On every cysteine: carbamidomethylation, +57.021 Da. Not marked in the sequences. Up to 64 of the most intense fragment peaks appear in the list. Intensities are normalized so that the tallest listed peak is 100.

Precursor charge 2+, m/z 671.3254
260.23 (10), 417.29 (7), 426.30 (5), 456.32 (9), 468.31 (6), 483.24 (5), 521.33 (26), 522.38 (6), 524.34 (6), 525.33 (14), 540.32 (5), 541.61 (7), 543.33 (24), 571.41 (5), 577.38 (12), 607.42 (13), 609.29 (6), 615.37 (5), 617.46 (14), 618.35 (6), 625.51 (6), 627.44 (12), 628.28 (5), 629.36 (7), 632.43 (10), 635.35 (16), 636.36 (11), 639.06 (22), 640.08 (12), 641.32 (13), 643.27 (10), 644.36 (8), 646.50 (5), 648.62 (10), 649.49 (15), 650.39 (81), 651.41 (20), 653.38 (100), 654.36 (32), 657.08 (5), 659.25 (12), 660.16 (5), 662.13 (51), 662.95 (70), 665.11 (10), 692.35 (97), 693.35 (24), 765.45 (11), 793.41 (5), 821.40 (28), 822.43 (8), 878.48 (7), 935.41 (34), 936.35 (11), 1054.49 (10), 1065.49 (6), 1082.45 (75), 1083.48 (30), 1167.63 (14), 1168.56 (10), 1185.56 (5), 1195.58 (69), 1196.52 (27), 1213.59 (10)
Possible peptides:
* RQYEDEGGFLK, 99%
Modified residues: none
Calculated monoisotopic mass: 1340.6361 Da
Error: +0.1 ppm
Intensity explained: 56%
Bonds covered: 8 of 10
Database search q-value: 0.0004
Observed mass: 1340.636 Da
Residues the ladder does not order: Q2-E4
Fragment ions:
260.23	y2
468.31	b8(2+)
521.33	y5
522.38	y5+i
577.38	b4
632.43	y6-H2O
650.39	y6
651.41	y6+i
662.13	parent-H2O(2+)
692.35	b5
693.35	b5+i
765.45	y7
793.41	a6
821.40	b6
822.43	b6+i
878.48	b7
935.41	b8
936.35	b8+i
1054.49	a9
1065.49	b9-NH3
1082.45	b9
1083.48	b9+i
1167.63	y10-H2O or a10
1185.56	y10
1195.58	b10
1196.52	b10+i

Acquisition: Experimental condition: run type: standard; material: synthetic tryptic peptide pool. For these measurements the instrument was Orbitrap Fusion ETD and fragmentation was done by CID. Fragment masses are of low resolution, good to about 0.5 m/z. The peptides are synthetic standards.